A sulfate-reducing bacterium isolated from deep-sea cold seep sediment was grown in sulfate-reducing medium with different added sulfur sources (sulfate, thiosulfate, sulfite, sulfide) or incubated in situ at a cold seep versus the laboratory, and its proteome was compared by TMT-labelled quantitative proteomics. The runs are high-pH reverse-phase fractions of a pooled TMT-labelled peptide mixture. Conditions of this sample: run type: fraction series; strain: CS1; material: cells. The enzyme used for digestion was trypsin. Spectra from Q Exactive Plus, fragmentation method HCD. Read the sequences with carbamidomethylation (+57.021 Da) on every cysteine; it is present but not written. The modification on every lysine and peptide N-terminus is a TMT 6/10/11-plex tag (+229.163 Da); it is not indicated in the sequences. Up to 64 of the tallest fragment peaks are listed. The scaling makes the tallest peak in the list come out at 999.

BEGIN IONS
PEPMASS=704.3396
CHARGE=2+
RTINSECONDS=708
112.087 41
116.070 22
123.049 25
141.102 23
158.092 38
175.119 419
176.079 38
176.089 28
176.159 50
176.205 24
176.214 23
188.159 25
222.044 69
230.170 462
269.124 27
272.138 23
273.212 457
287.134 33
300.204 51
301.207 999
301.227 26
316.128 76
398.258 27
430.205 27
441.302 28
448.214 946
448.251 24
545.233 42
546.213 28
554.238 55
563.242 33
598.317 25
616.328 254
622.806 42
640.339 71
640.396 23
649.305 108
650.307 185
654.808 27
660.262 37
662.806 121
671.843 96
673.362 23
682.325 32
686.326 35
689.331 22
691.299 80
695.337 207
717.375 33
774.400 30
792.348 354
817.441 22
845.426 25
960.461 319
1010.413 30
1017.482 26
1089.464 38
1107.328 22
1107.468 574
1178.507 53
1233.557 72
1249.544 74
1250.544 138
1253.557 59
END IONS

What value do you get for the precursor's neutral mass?
The calculation (m/z − 1.00728) × 2 returns 1406.665 Da.

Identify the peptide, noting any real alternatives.
APW(diox)TGADGSER
ID confidence: 0.90
Lower-ranked matches: none found

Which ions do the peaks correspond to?
immonium R-NH3 112.087
y1-NH3 158.092
y1 175.119
whole tag 230.170
a1 273.212
y2-NH3 287.134
b1 301.207
internal PW(diox) 316.128
b2 398.258
y4-H2O 430.205
y4 448.214
y5-H2O 545.233
y5-NH3 546.213
y10^2+ 554.238
y5 563.242
b3-H2O 598.317
b3 616.328
internal PW(diox)TGAD 660.262
y7 691.299
prec-H2O^2+ 695.337
b4 717.375
b5 774.400
y8 792.348
a6 817.441
b6 845.426
b7 960.461
y9 1010.413
b8 1017.482
y10-H2O 1089.464
y10 1107.468
b10 1233.557

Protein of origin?
Elongation factor G (fusA, A0A6P1ZPD8), residues 281 to 291.

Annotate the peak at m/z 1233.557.
The ion b10 accounts for m/z 1233.557: the first 10 residues (APWTGADGSE), charge 1+.

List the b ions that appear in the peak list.
b1, b2, b3, b4, b5, b6, b7, b8 and b10.

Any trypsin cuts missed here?
No site was missed.